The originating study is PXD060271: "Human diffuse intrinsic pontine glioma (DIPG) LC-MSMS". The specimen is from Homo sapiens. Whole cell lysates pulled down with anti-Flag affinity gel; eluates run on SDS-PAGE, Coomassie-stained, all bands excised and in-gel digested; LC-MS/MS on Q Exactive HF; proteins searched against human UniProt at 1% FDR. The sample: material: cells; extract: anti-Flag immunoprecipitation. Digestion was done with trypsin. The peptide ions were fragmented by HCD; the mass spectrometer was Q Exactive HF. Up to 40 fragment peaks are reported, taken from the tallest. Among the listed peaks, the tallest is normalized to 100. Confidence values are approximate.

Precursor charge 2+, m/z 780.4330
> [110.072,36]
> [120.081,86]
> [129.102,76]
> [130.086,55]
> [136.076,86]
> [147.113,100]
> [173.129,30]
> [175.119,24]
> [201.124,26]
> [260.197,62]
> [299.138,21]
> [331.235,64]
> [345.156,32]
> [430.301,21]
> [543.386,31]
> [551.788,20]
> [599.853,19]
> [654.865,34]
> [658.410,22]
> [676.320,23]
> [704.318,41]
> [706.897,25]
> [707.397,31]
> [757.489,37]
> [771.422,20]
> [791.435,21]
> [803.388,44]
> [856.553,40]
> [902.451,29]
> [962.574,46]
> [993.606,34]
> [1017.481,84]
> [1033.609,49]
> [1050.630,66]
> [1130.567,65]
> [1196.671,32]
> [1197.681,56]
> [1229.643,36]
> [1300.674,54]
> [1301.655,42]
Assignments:
147.113  y1
120.081  imm. F
1017.481  b9
129.102  y1-H2O
1050.630  y10
1130.567  b10
331.235  y3
260.197  y2
130.086  y1-NH3
1300.674  b12
1033.609  y10-NH3
803.388  b7
704.318  b6
856.553  y8
757.489  y7
110.072  imm. H
1229.643  b11
993.606  y9
654.865  y12-NH3^2+
345.156  b3-H2O
707.397  y13^2+ iso1
543.386  y5
902.451  b8
706.897  y13^2+
676.320  a6
658.410  y6
430.301  y4
771.422  prec-H2O^2+
Likeliest peptide: FSQFGHVVDIVALK
Estimated confidence: 0.99
Molecular formula: C74H114N18O19
Intensity explained: 75%
Cleavages seen: 11 of 13
Organism: Homo sapiens
Specificity: one end was not made by the enzyme
Order not fixed by the main ion series: S2-F4